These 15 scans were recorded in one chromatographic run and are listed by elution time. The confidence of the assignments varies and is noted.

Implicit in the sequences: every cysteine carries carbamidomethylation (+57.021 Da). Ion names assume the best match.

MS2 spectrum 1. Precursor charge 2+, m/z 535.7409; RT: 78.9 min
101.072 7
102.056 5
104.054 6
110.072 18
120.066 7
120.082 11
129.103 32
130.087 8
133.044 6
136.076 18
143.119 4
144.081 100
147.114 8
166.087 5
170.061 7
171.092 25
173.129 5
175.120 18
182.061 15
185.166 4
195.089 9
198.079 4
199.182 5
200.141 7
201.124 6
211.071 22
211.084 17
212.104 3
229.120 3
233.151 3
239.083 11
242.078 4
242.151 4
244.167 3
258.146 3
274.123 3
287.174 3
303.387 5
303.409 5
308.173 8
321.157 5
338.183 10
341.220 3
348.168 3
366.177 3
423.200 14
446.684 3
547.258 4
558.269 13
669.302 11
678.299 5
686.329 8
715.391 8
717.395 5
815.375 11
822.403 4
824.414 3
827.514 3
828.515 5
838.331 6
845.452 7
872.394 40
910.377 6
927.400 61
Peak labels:
- 102.056: y1-H2O
- 104.054: immonium M
- 120.066: y1
- 133.044: immonium C(cam)
- 233.151: y2
- 287.174: b3
- 547.258: b5
- 678.299: b6
- 838.331: b7
Ranked matches: {"SKAMEMCLT": 0.75}

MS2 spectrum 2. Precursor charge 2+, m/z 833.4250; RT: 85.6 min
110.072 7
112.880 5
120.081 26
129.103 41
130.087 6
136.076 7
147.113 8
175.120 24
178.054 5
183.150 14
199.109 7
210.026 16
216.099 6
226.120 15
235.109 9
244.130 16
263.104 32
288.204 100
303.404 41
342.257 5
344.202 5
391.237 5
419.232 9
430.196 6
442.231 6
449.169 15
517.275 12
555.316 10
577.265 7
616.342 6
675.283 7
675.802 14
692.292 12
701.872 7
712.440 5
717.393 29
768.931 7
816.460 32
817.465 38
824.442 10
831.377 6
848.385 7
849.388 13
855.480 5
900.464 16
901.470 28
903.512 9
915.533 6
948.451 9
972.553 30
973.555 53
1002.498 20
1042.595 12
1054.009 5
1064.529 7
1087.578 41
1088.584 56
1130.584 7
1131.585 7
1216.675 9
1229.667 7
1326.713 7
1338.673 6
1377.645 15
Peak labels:
- 120.081: immonium F
- 175.120: y1
- 235.109: a2
- 263.104: b2
- 288.204: y2
- 430.196: int DADK
- 442.231: int VNDI
- 449.169: b4
- 517.275: y4
- 577.265: b5
- 616.342: y5
- 692.292: b6
- 717.393: y6
- 816.460: y7
- 817.465: y7 isotope
- 848.385: b8
- 849.388: b8 isotope
- 915.533: y8
- 972.553: y9
- 973.555: y9 isotope
- 1087.578: y10
- 1088.584: y10 isotope
Ranked matches: {"FDADKDGVVTVNDIR isolated at M+2": 0.99}

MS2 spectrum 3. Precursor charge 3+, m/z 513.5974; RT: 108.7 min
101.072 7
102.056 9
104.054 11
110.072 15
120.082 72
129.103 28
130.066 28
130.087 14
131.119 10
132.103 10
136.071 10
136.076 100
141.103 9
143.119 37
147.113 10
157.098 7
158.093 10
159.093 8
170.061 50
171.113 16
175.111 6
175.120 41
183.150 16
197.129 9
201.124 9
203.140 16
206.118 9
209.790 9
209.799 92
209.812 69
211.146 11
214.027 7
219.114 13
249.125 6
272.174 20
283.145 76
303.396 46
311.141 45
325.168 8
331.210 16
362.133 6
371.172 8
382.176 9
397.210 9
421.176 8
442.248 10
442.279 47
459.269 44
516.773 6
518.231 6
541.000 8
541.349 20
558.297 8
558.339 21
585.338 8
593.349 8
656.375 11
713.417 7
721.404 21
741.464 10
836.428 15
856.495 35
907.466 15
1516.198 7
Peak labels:
- 101.072: immonium Q
- 104.054: immonium M
- 136.076: immonium Y
- 158.093: y1-NH3
- 175.120: y1
- 331.210: y3
- 397.210: int PIAD
- 421.176: b4
- 442.248: y4-NH3
- 459.269: y4
- 518.231: b5
- 558.339: y5
- 721.404: y6
- 836.428: y7
- 907.466: y8
Ranked matches: {"TTMSPIADYVQGVR isolated at M+1": 0.99}

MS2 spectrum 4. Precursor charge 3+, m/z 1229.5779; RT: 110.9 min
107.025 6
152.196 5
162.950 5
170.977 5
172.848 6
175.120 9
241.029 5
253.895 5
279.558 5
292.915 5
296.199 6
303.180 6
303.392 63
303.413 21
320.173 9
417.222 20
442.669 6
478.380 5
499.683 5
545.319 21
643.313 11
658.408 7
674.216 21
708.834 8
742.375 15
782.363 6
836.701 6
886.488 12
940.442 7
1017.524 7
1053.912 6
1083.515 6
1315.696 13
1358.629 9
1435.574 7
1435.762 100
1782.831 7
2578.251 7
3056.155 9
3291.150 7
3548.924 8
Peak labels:
- 175.120: y1
- 303.180: y2
- 320.173: b2
- 417.222: y3
- 545.319: y4
- 643.313: b11++
- 658.408: y5
- 708.834: b12++
- 742.375: b6
- 782.363: b13++
- 886.488: y7
- 1017.524: y8
- 1083.515: b19-NH3++
- 1358.629: y23++
Ranked matches: {"YRGHLDN[Deamidated]ISNNMFIGATNYENNEMNNIKNQR isolated at M+1": 0.60, "YRGHLDNISNN[Deamidated]MFIGATNYENNEMNNIKNQR isolated at M+1": 0.15, "YRGHLDNISN[Deamidated]NMFIGATNYENNEMNNIKNQR isolated at M+1": 0.15}

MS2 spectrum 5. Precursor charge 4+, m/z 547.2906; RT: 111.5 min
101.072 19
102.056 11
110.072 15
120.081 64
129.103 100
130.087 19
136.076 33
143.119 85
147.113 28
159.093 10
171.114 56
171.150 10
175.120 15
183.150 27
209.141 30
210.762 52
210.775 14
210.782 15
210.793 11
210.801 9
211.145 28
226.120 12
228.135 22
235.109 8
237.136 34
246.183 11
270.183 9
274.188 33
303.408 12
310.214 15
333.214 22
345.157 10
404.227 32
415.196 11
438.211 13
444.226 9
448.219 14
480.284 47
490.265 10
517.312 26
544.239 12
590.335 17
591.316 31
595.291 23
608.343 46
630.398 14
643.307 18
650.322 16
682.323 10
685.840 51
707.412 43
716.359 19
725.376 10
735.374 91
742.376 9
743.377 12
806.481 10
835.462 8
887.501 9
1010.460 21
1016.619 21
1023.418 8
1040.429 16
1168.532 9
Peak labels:
- 101.072: immonium Q
- 102.056: immonium E
- 120.081: immonium F
- 129.103: y1-H2O
- 130.087: y1-NH3
- 147.113: y1
- 246.183: y2
- 310.214: int PLV
- 333.214: y3
- 448.219: b4
- 480.284: y4
- 590.335: y5-H2O
- 591.316: y5-NH3
- 595.291: b5
- 608.343: y5
- 682.323: b6
- 707.412: y6
- 806.481: y7
- 1016.619: y9
- 1023.418: b9-NH3
- 1040.429: b9
- 1168.532: b10
Ranked matches: {"KFDGFSNEDKPLVVQFSVK isolated at M+2": 0.95}

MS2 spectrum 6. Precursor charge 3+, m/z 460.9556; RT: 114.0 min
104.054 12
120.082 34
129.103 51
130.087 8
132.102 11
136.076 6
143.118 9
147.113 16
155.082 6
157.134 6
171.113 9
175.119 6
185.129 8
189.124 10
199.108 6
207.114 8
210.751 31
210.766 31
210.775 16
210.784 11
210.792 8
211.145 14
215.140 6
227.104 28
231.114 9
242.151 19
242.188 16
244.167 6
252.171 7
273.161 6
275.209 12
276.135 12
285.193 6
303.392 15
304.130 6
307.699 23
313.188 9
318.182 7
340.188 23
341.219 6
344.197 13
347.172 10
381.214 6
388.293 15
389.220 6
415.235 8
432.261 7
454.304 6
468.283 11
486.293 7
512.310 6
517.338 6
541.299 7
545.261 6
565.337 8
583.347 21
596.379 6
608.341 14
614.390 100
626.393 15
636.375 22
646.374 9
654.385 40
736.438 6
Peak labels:
- 129.103: a1
- 130.087: y1-NH3
- 147.113: y1
- 157.134: int AI-CO
- 185.129: int AI
- 199.108: int PE-CO
- 211.145: int IP
- 227.104: int PE
- 242.188: a2
- 252.171: b2-H2O
- 275.209: y2
- 307.699: y5++
- 340.188: int IPE
- 388.293: y3
- 468.283: int PELK
- 512.310: b4
- 517.338: y4
- 565.337: b5-H2O
- 583.347: b5
- 596.379: y5-H2O
- 614.390: y5
- 626.393: a6
- 636.375: b6-H2O
- 654.385: b6
Ranked matches: {"[Formyl]-KLLEAAIPELKK": 0.45}

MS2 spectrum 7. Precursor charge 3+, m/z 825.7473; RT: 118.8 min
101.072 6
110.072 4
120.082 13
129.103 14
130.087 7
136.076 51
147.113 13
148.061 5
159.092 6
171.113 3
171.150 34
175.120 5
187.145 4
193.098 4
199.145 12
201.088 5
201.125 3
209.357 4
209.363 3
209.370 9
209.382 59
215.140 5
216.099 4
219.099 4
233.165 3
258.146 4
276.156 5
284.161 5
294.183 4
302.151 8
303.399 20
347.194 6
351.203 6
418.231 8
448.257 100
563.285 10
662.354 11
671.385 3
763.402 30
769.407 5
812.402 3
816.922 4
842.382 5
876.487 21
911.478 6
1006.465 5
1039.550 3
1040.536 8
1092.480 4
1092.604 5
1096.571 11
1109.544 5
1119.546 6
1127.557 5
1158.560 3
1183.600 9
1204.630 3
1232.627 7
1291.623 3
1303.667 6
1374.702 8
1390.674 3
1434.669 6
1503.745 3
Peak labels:
- 101.072: immonium Q
- 110.072: immonium H
- 120.082: immonium F
- 129.103: y1-H2O
- 130.087: y1-NH3
- 136.076: immonium Y
- 147.113: y1
- 171.150: a2
- 187.145: int LT-CO
- 199.145: b2
- 201.125: int TV
- 215.140: int LT
- 216.099: int SQ
- 294.183: y2
- 302.151: int PGF
- 351.203: y3
- 448.257: y4
- 563.285: y5
- 662.354: y6
- 763.402: y7
- 812.402: b8
- 876.487: y8
- 911.478: b9
- 1039.550: y9
- 1096.571: y10
- 1127.557: b11
- 1183.600: y11
- 1434.669: b14
Ranked matches: {"VVGSQFHGVESYSGYLTVDPGFK isolated at M+2": 0.99}

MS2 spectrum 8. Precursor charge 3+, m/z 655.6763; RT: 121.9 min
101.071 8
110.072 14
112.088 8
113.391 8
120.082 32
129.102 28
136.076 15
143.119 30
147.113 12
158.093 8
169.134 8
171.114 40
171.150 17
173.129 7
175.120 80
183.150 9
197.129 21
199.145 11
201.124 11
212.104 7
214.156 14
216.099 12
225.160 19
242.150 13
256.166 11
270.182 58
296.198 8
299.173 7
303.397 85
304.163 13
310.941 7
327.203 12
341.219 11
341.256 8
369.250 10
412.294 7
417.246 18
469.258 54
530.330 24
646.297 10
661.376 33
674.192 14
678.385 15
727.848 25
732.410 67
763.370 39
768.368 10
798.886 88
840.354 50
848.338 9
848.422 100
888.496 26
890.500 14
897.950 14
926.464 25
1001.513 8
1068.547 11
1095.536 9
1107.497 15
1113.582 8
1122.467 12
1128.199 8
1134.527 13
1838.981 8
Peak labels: nothing assigned
Ranked matches: none found

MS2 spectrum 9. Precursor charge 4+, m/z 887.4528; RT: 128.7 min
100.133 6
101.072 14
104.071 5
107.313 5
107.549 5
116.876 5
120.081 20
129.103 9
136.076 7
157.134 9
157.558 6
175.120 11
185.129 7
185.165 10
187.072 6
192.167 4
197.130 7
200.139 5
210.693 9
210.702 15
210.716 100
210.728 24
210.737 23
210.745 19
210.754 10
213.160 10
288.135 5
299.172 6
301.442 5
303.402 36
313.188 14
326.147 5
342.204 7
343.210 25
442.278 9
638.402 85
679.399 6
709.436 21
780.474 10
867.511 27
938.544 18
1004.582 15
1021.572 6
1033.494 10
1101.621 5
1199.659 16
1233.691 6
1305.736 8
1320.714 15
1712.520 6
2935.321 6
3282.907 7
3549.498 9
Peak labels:
- 101.072: immonium Q
- 120.081: immonium F
- 136.076: immonium Y
- 157.134: a2
- 175.120: y1
- 185.129: b2
- 299.172: int NAI
- 313.188: b3
- 343.210: y3
- 442.278: y4
- 638.402: y6
- 709.436: y7
- 780.474: y8
- 867.511: y9
- 938.544: y10
- 1033.494: b9
- 1199.659: y12
Ranked matches: {"AIQSQYDNLGGSSQSIN[Deamidated]GGVANAINFASAAPVVPAR isolated at M+1": 0.65, "AIQSQYDNLGGSSQSINGGVAN[Deamidated]AINFASAAPVVPAR isolated at M+1": 0.10, "AIQSQYDNLGGSSQSINGGVANAINFASAAPVVPAR isolated at M+2": 0.10}
Deamidation and a 13C precursor both add about 1 Da.

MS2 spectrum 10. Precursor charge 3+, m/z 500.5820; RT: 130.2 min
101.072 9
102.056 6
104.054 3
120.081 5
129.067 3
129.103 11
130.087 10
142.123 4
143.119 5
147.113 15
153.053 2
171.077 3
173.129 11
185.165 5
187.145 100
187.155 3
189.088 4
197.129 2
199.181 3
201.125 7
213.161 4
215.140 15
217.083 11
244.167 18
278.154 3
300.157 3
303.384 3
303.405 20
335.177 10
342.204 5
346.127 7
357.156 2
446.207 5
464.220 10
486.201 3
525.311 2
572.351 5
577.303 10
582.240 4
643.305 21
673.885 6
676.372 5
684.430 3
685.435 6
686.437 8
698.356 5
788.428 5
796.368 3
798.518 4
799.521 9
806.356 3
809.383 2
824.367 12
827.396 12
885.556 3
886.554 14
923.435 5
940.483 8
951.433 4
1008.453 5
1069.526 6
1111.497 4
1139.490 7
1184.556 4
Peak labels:
- 102.056: immonium E
- 104.054: immonium M
- 129.103: y1-H2O
- 130.087: y1-NH3
- 147.113: y1
- 185.165: int VI-CO
- 187.145: a2
- 189.088: int TD-CO
- 197.129: b2-H2O
- 213.161: int VI
- 215.140: b2
- 217.083: int TD
- 278.154: y2
- 300.157: int IEG
- 335.177: y3
- 342.204: int VIE
- 346.127: int TDE
- 446.207: y4-H2O
- 464.220: y4
- 577.303: y5
- 643.305: y11++
- 676.372: y6
- 796.368: a7
- 806.356: b7-H2O
- 809.383: y7-H2O
- 824.367: b7
- 827.396: y7
- 923.435: b8
- 940.483: y8
- 1069.526: y9
- 1184.556: y10
Ranked matches: {"TLTDELEVIEGMK plus a sodium ion in place of a proton (+21.982 Da), site not determined": 0.90}

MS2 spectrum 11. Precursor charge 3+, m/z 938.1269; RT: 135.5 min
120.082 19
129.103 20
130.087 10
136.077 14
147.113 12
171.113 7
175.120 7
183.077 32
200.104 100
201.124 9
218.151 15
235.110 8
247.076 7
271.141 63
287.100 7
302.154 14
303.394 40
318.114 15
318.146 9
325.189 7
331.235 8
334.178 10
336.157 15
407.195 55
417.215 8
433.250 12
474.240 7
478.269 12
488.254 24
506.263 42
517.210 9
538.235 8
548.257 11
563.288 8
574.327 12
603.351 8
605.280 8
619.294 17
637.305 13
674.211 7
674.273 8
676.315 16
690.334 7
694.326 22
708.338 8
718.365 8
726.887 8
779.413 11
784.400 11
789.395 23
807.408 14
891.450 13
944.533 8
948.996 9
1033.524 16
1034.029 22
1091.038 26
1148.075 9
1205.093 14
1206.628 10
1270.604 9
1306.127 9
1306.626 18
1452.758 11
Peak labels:
- 120.082: immonium F
- 129.103: y1-H2O
- 130.087: y1-NH3
- 147.113: y1
- 183.077: b2-NH3
- 200.104: b2
- 201.124: y2-NH3
- 218.151: y2
- 247.076: int MD
- 271.141: b3
- 287.100: int DGN
- 318.114: int AMD
- 331.235: y3
- 517.210: b5
- 603.351: y7
- 726.887: y14++
- 784.400: y15++
- 891.450: y17++
- 944.533: y10
- 1033.524: y20++
- 1034.029: y20++ isotope
- 1091.038: y21++
- 1205.093: y23++
- 1206.628: y12
- 1270.604: y24++
- 1306.127: y25++
- 1306.626: y25++ isotope
- 1452.758: y14
Ranked matches: {"AQAMDLDGNLVDDFVFDRGQGSGALAK isolated at M+2": 0.99}

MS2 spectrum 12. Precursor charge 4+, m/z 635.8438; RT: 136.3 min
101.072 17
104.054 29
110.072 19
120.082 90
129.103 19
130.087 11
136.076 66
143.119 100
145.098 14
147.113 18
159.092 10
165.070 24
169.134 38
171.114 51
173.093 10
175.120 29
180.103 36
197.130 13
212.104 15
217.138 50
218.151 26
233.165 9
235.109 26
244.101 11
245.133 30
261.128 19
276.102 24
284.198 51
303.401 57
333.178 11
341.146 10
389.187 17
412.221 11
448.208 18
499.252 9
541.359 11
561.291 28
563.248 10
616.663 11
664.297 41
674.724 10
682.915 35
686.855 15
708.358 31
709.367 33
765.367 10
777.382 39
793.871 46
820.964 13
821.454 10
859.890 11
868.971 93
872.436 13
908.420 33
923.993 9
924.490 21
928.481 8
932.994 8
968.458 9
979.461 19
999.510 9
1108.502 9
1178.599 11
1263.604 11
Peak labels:
- 101.072: immonium Q
- 104.054: immonium M
- 110.072: immonium H
- 120.082: immonium F
- 143.119: a2
- 171.114: b2
- 175.120: y1
- 284.198: b3
- 389.187: int LM[Oxidation]Q
- 541.359: y4
- 682.915: y11++
- 868.971: y14++
- 923.993: y15-H2O++
- 924.490: y15-NH3++
- 932.994: y15++
Ranked matches: {"GILMLM[Oxidation]QPCDHIIEIAFPLRR isolated at M+1": 0.70, "GILM[Oxidation]LMQPCDHIIEIAFPLRR isolated at M+1": 0.20}
The doubt is over which residue is modified.

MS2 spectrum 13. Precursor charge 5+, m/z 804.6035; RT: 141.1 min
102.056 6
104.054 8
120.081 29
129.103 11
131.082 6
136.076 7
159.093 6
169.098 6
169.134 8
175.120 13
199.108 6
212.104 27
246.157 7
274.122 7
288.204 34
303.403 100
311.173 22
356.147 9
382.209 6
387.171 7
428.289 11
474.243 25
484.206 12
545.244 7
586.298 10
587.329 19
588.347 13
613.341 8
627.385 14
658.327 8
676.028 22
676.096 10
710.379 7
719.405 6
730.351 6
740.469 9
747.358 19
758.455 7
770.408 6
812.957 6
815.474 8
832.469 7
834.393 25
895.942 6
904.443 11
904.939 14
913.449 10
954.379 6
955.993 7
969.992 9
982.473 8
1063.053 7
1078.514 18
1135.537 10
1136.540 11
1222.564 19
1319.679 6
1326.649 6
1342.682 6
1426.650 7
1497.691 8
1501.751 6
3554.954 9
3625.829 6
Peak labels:
- 102.056: immonium E
- 104.054: immonium M
- 120.081: immonium F
- 131.082: a2
- 175.120: y1
- 246.157: y2
- 311.173: int PNV
- 356.147: int PEE
- 382.209: int PNVA
- 387.171: int PTGM
- 474.243: y4
- 484.206: int PEEQ
- 545.244: b6
- 586.298: int PNVAGF
- 587.329: y5
- 613.341: int PTGMIL
- 658.327: b7
- 710.379: int PEEQLL
- 747.358: y6
- 834.393: y7
- 904.443: y17++
- 904.939: y17++ isotope
- 1078.514: y9
- 1135.537: y10
- 1136.540: y10 isotope
- 1222.564: y11
- 1426.650: y13
- 1497.691: y14
Ranked matches: {"ASPTGMILMDEVRVPEEQLLPNVAGFSGPFSCLNNAR isolated at M+2": 0.70, "ASPTGMILMDEVRVPEEQLLPN[Deamidated]VAGFSGPFSCLNNAR isolated at M+1": 0.15}
Deamidation and a 13C precursor both add about 1 Da.

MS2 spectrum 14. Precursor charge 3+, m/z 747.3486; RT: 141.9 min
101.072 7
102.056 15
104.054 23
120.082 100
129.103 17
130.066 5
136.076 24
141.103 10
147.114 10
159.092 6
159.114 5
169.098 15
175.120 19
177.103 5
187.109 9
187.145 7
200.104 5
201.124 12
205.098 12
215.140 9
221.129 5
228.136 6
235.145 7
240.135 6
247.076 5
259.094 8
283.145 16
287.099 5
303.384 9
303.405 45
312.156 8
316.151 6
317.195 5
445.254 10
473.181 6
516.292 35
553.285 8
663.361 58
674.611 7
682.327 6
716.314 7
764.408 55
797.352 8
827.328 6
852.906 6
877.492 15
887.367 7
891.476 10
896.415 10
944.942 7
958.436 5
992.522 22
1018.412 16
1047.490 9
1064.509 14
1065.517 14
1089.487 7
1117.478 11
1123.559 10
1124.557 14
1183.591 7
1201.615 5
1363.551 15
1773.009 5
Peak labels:
- 101.072: immonium Q
- 104.054: immonium M
- 120.082: immonium F
- 175.120: y1
- 177.103: a2
- 187.145: int LT-CO
- 200.104: int QA
- 205.098: b2
- 215.140: int LT
- 247.076: int MD
- 317.195: y3
- 445.254: y4
- 516.292: y5
- 553.285: y10-H2O++
- 663.361: y6
- 764.408: y7
- 877.492: y8
- 887.367: b8
- 944.942: y17++
- 992.522: y9
- 1018.412: b9
- 1089.487: a10
- 1117.478: b10
- 1123.559: y10
- 1363.551: b12
Ranked matches: {"FGFGQAQEMVMDLTFAQAAR and a sodium ion in place of a proton (+21.982 Da), position not fixed by the fragments": 0.90}

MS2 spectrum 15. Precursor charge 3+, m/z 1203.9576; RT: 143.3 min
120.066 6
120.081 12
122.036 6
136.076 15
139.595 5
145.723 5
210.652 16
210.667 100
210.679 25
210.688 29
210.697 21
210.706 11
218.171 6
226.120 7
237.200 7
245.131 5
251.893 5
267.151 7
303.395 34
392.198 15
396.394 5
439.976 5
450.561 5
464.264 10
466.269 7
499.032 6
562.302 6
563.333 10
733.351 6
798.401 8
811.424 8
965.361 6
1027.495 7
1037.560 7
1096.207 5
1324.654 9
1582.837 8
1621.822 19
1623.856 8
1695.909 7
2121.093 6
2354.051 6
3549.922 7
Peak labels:
- 120.081: immonium F
- 136.076: immonium Y
- 392.198: y3
- 464.264: b4
- 562.302: y5
- 563.333: b5
- 811.424: y15++
- 1324.654: y12
- 1621.822: y15
- 1695.909: b15
Ranked matches: {"VHNIVSPQINDFFALYQPSLGQLSDYVAVNMK isolated at M+2": 0.60}

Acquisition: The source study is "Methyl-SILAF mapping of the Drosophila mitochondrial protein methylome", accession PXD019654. Organism of origin: Drosophila melanogaster. Enzyme used for proteolysis: trypsin. Fragment ions were generated by HCD.